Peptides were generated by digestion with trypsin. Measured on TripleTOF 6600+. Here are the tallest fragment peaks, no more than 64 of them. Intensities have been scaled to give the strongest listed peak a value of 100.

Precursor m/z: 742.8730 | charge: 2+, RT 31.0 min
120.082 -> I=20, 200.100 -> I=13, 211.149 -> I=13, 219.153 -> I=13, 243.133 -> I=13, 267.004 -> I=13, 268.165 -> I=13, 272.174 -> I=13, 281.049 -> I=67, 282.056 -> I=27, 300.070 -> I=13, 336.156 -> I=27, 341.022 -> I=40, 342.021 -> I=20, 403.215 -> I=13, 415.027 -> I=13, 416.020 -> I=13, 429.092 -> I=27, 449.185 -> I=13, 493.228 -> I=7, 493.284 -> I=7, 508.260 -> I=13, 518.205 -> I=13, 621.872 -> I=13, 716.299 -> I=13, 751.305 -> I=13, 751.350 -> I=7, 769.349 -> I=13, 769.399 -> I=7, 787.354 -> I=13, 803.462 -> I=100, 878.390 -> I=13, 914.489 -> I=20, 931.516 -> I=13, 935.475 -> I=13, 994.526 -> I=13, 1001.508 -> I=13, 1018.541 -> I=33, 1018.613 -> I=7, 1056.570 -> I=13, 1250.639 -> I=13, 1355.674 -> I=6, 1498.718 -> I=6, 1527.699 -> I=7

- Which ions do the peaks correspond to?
  508.260: y3
803.462: y6
931.516: y7
1018.541: y8
1250.639: y10
336.156: b3
914.489: y7-NH3
1001.508: y8-NH3
449.185: b4-H2O
120.082: imm. F

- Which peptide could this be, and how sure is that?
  {"SFTMSQPVVFWR": "high"}